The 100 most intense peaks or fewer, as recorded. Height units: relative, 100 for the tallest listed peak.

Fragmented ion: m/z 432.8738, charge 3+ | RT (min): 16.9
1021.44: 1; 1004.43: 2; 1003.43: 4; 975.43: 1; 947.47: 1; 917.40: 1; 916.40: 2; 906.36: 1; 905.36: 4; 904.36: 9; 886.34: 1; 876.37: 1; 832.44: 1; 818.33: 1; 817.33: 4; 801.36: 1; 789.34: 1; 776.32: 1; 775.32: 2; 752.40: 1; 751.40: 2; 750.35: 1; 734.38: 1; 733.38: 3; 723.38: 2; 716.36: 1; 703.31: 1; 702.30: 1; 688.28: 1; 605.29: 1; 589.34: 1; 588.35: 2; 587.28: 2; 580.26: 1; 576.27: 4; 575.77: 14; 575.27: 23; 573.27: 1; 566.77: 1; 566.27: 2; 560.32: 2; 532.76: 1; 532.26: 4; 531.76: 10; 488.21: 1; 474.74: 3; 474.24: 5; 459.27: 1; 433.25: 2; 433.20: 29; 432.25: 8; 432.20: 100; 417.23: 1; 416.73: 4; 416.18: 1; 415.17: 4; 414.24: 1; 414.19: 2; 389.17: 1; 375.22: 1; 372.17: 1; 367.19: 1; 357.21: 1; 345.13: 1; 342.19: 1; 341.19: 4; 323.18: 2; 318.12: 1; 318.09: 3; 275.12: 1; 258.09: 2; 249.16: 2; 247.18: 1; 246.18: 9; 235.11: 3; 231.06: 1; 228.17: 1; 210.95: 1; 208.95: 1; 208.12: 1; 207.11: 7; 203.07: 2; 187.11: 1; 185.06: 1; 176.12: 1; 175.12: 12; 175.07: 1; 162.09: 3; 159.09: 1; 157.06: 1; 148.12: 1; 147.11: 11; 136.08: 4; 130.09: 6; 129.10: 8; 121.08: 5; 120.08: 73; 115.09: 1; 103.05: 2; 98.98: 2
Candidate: FSDDVSRDEVK
Match confidence: 99%
Modifications: none
Molecular formula: C54H85N15O22
Calculated monoisotopic mass: 1295.5994 Da
Precursor error: +0.2 ppm
Backbone bonds with an ion: 8 of 10
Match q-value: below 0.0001
Protein match: glutamate dehydrogenase [NAD(P)(+)] (NEZAVI_LOCUS13848, A0A9P0HQ11)
Measured neutral mass: 1295.600 Da
Fragment ions: 120.08 [imm. F] | 121.08 [imm. F M+1] | 129.10 [y1-H2O] | 130.09 [y1-NH3] | 147.11 [y1] | 148.12 [y1 M+1] | 175.07 [internal-SD-CO] | 185.06 [internal-SD-H2O] | 187.11 [internal-VS] | 203.07 [internal-SD] | 207.11 [a2] | 208.12 [a2 M+1] | 228.17 [y2-H2O] | 231.06 [internal-DD] | 235.11 [b2] | 246.18 [y2] | 247.18 [y2 M+1] | 318.09 [internal-SDD] | 357.21 [y3-H2O] | 367.19 [y6^2+] | 375.22 [y3] | 416.73 [y7^2+] | 417.23 [y7^2+ M+1] | 474.24 [y8^2+] | 474.74 [y8^2+ M+1] | 488.21 [internal-SRDE] | 531.76 [y9^2+] | 532.26 [y9^2+ M+1] | 532.76 [y9^2+ M+2] | 566.27 [y10-H2O^2+] | 566.77 [y10-H2O^2+ M+1] | 575.27 [y10^2+] | 575.77 [y10^2+ M+1] | 576.27 [y10^2+ M+2] | 716.36 [y6-NH3] | 733.38 [y6] | 734.38 [y6 M+1] | 832.44 [y7] | 947.47 [y8]

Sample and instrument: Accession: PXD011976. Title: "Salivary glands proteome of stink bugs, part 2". Species: Nezara viridula. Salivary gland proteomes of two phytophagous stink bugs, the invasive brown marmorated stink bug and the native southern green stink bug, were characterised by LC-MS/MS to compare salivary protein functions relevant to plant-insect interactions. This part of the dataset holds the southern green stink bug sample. Sample conditions: material: salivary glands; sex and stage: mature female; extract: soluble protein extract, trypsin digest. Peptides were produced with trypsin as the protease. The measurements were made on Q Exactive Plus.